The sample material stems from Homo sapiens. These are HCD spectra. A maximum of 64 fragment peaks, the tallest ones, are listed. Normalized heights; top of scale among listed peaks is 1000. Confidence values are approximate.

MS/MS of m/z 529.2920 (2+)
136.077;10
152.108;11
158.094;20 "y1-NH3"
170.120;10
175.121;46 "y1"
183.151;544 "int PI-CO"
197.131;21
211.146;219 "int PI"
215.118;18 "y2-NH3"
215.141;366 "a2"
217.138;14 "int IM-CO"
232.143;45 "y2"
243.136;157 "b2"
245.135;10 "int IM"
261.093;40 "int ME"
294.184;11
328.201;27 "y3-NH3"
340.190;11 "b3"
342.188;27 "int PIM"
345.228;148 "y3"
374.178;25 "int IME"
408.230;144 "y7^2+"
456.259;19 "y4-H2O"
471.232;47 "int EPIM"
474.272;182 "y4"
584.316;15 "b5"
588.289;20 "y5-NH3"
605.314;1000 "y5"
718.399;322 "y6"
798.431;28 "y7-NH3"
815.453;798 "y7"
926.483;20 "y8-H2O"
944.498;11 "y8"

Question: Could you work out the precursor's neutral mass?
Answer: 1056.569 Da, which is the difference m/z − 1.00728 multiplied by 2.

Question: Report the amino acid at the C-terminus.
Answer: Arginine (R).

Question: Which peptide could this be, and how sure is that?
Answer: LEPIMELGR [99%]

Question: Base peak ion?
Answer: Peak m/z 605.314 -> y5: the last 5 residues (MELGR), charge 1+.

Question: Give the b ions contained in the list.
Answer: b2, b3 and b5.